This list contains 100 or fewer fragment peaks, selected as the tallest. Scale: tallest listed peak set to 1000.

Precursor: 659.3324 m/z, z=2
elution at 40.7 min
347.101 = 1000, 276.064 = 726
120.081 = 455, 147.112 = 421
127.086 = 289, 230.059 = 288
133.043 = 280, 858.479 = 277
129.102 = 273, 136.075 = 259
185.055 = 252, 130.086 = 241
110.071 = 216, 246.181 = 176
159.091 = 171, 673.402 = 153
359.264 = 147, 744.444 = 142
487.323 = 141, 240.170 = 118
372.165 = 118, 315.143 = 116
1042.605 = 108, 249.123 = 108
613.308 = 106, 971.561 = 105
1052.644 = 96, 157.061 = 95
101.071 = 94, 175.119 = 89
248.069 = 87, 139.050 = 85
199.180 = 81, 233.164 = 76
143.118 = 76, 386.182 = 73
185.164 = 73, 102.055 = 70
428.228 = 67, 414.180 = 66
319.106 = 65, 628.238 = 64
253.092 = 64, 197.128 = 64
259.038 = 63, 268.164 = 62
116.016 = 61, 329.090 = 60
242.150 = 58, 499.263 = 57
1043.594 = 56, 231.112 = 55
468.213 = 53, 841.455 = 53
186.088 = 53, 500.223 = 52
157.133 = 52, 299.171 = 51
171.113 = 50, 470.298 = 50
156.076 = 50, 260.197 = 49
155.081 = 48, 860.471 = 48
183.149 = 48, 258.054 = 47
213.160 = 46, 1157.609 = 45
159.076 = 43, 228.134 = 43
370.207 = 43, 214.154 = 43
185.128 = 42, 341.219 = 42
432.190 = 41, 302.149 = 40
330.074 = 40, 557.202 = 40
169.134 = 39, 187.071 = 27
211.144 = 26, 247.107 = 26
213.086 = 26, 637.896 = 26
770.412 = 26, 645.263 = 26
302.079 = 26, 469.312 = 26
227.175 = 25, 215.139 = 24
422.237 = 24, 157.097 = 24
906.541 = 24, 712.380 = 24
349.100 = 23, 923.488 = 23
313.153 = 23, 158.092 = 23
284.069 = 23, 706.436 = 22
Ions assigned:
* 147.112 = y1+
* 246.181 = y2+
* 359.264 = y3+
* 487.323 = y4+
* 673.402 = y5+
* 744.444 = y6+
* 858.479 = y7+
* 971.561 = y8+
* 1042.605 = y9+
* 276.064 = b2+
* 347.101 = b3+
* 645.263 = b6+
* 129.102 = y1-H2O+
* 130.086 = y1-NH3+
* 469.312 = y4-H2O+
* 470.298 = y4-NH3+
* 841.455 = y7-NH3+
* 258.054 = b2-H2O+
* 329.090 = b3-H2O+
* 557.202 = b5-NH3+
* 628.238 = b6-NH3+
* 133.043 = a1+
* 248.069 = a2+
* 319.106 = a3+
* 157.133 = internal-AL-CO
* 158.092 = internal-NA-CO
* 159.076 = internal-DA-CO
* 185.128 = internal-AL
* 185.164 = internal-LV-CO
* 186.088 = internal-NA
* 187.071 = internal-DA
* 213.160 = internal-LV
* 214.154 = internal-QL-CO
* 228.134 = internal-LN
* 242.150 = internal-QL
* 299.171 = internal-ALN
* 315.143 = internal-WQ
* 341.219 = internal-QLV
* 370.207 = internal-ALNA
* 372.165 = internal-NAW
* 386.182 = internal-AWQ
* 428.228 = internal-WQL
* 499.263 = internal-AWQL
* 500.223 = internal-NAWQ
* 101.071 = imm. Q
* 159.091 = imm. W
What it could be: {"C[+57.0215]DALNAWQLVK": "99%"}
PTMs: carbamidomethylation on C1
Molecular formula: C58H92N16O17S
Calculated mass: 1316.6547 Da
Matched intensity: 59%
Bonds covered: 9 of 10
Protein match: Bifunctional purine biosynthesis protein ATIC (ATIC, P31939)
Protein positions: 241-251
Neutral mass: 1316.650 Da

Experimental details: Sample organism: Homo sapiens. Sample conditions: run type: fraction series; strain: MHCC97H; material: cells; health: hepatocellular carcinoma; method: Q Exactive, data-dependent LC-MS/MS. Fragmentation = HCD.